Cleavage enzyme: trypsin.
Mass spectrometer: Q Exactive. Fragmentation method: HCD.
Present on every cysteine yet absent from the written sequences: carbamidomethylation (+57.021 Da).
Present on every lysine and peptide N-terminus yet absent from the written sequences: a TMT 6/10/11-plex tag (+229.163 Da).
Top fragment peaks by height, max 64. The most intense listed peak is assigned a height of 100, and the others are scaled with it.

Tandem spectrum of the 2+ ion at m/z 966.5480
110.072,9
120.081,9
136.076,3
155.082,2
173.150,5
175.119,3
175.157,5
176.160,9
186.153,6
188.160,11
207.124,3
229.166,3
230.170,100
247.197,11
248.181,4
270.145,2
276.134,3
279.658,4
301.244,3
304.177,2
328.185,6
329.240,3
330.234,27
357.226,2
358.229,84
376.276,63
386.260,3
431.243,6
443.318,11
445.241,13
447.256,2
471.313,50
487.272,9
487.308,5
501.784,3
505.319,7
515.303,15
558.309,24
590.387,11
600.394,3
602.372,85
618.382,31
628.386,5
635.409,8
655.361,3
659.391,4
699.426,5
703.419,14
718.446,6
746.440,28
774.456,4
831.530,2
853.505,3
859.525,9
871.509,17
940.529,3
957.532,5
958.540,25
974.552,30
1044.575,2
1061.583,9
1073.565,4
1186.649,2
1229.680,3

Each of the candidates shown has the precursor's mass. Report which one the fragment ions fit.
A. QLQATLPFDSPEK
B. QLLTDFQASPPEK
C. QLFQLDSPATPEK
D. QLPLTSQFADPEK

Candidate C.

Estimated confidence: 0.99
Matched peaks: 120.081 is imm. F | 230.170 is whole tag | 270.145 is internal-PAT | 276.134 is internal-FQ | 330.234 is a1+ | 358.229 is b1+ | 376.276 is y1+ | 443.318 is a2+ | 471.313 is b2+ | 487.308 is y2-H2O+ | 505.319 is y2+ | 590.387 is a3+ | 602.372 is y3+ | 618.382 is b3+ | 703.419 is y4+ | 718.446 is a4+ | 746.440 is b4+ | 774.456 is y5+ | 831.530 is a5+ | 853.505 is y6-H2O+ | 859.525 is b5+ | 871.509 is y6+ | 940.529 is y7-H2O+ | 957.532 is p-H2O++ | 958.540 is y7+ | 974.552 is b6+ | 1061.583 is b7+ | 1073.565 is y8+ | 1186.649 is y9+ | 1229.680 is b9+